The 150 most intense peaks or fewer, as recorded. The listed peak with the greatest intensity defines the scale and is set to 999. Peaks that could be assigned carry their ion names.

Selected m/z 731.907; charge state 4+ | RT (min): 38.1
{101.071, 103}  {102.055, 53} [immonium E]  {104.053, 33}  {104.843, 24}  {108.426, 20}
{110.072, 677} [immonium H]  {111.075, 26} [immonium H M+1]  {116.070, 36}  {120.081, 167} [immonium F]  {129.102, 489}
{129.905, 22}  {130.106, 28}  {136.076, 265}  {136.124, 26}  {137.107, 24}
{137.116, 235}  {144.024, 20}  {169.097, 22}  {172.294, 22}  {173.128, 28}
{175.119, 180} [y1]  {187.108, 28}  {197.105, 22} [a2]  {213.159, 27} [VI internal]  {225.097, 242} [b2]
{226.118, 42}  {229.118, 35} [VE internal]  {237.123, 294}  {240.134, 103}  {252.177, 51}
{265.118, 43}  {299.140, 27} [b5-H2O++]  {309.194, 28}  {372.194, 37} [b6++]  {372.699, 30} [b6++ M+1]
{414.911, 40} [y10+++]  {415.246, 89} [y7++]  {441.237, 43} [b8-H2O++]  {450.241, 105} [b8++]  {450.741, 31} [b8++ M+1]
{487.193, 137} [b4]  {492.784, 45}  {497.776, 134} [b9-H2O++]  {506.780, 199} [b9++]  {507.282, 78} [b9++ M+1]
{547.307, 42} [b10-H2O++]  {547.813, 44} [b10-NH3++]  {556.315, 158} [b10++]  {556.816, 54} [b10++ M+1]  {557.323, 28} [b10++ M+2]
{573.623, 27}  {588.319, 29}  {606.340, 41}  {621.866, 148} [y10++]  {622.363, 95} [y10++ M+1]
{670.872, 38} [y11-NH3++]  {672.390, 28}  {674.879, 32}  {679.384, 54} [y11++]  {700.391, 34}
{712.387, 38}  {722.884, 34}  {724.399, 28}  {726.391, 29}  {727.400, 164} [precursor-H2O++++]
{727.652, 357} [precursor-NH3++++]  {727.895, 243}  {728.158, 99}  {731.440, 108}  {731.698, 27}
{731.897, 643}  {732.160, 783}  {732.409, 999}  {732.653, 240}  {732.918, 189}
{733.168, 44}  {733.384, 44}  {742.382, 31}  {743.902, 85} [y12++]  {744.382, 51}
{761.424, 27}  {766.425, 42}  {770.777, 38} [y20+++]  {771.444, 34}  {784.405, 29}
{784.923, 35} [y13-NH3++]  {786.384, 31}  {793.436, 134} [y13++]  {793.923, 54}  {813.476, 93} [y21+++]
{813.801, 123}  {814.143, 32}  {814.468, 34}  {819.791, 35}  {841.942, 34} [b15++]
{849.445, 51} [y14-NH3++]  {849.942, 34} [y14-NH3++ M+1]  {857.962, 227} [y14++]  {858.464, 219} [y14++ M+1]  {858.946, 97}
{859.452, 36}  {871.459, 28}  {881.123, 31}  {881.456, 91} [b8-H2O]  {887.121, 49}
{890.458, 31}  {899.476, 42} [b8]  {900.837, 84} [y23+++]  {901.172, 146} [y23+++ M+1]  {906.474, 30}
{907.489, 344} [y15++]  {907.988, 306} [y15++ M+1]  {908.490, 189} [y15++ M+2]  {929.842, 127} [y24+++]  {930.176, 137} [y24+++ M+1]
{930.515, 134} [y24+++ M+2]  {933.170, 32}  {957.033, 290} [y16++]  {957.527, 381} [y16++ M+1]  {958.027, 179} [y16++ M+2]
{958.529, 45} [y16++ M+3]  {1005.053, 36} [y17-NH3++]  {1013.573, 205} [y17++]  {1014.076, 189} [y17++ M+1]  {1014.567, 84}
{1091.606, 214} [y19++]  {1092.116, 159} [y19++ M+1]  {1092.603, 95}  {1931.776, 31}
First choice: HSFDKKGVIVVEVEDREKKAVNLER, 99%
Mods: none | Calculated monoisotopic mass: 2923.5880 Da | Share of listed intensity explained: 53% | Precursor neutral mass: 2923.599 Da | Residues the ladder does not order: F3-D4, G7-V8, R16-K18, K19-E24

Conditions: The sample was taken from Homo sapiens. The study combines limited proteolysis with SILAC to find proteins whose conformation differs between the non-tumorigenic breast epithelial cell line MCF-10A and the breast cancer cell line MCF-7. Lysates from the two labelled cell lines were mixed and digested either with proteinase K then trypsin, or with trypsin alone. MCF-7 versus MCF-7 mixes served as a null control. Enzymatic digestion was performed using trypsin. Precursor fragmentation: HCD.